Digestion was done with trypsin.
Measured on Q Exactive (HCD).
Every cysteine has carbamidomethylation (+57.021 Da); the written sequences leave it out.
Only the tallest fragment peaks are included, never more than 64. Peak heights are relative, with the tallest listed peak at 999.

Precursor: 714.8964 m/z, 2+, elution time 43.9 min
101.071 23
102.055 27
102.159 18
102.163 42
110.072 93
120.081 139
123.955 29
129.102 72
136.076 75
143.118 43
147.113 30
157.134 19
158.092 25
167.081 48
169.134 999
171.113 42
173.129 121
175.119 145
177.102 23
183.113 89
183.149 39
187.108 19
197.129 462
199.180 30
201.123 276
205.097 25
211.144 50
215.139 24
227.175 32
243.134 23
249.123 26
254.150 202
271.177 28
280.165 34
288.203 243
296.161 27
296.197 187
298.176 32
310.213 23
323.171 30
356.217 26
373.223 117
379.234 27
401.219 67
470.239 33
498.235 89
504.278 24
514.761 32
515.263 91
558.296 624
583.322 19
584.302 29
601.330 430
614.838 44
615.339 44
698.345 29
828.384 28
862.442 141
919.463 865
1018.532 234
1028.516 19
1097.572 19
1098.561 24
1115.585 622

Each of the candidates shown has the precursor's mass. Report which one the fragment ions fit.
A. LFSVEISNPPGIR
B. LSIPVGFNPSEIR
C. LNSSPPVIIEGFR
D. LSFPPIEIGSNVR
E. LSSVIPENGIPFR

Final answer: B, LSIPVGFNPSEIR. Matches among the b and y ions: 2 for A, 11 for B, 2 for C, 3 for D and 3 for E.

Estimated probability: 0.99
Peak assignments: E immonium at 102.055; F immonium at 120.081; y1-NH3+ at 158.092; internal PV-CO at 169.134; a2+ at 173.129; y1+ at 175.119; internal GF-CO at 177.102; b2-H2O+ at 183.113; internal IP-CO at 183.149; internal PV at 197.129; b2+ at 201.123; internal GF at 205.097; internal IP at 211.144; internal EI-CO at 215.139; internal EI at 243.134; internal PVG at 254.150; y2-NH3+ at 271.177; internal SIP-H2O at 280.165; y2+ at 288.203; b3-H2O+ at 296.197; internal SIP at 298.176; internal IPV at 310.213; internal PVGF at 401.219; y4+ at 504.278; internal PVGFN at 515.263; y10++ at 558.296; y5-H2O+ at 583.322; y5-NH3+ at 584.302; y5+ at 601.330; y11++ at 614.838; y11++ isotope at 615.339; y6-NH3+ at 698.345; y7+ at 862.442; y8+ at 919.463; y9+ at 1018.532; y10-H2O+ at 1097.572; y10-NH3+ at 1098.561; y10+ at 1115.585